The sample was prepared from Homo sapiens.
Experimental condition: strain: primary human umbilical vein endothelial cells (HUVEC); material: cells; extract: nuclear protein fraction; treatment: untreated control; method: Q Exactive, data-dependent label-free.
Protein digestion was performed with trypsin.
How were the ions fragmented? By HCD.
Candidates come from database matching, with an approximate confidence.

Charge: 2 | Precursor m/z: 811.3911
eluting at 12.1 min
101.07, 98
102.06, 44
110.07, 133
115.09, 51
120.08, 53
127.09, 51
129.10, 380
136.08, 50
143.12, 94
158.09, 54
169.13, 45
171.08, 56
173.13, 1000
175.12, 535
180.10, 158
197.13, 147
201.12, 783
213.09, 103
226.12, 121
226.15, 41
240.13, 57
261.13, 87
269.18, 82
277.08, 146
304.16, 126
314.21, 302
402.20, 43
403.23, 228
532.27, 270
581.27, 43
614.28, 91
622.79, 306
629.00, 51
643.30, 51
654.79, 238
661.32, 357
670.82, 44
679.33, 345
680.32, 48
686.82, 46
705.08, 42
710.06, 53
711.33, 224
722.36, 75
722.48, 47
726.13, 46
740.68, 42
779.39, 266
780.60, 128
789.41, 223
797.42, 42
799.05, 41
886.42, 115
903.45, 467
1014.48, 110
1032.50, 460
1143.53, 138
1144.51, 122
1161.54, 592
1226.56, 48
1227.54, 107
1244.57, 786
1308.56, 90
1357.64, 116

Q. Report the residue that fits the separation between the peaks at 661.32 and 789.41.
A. With a residue mass of 128.09, lysine (K) matches the gap of 128.09.

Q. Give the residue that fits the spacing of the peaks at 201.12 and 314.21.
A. Observed 113.09, residue mass 113.08, matched to leucine or isoleucine (L/I).

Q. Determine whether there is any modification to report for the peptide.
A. Yes. To be listed: oxidation on M4.

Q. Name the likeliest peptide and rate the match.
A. SLIM[Oxidation]EENKEEVER [99%]

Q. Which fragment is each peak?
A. imm E at 102.06 | y1-17 at 158.09 | a2 at 173.13 | y1 at 175.12 | b2 at 201.12 | IM[Oxidation] internal at 261.13 | M[Oxidation]E internal at 277.08 | y2 at 304.16 | b3 at 314.21 | y3 at 403.23 | y4 at 532.27 | y9(2+) at 581.27 | y10-64(2+) at 622.79 | y5-18 at 643.30 | y10(2+) at 654.79 | y5 at 661.32 | y11-64(2+) at 679.33 | y11(2+) at 711.33 | precursor-64(2+) at 779.39 | y6 at 789.41 | y7-17 at 886.42 | y7 at 903.45 | y8-18 at 1014.48 | y8 at 1032.50 | y9-18 at 1143.53 | y9-17 at 1144.51 | y9 at 1161.54 | y10-64 at 1244.57 | y10 at 1308.56

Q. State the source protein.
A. Multimerin-2 (MMRN2, Q9H8L6), residues 454 to 466.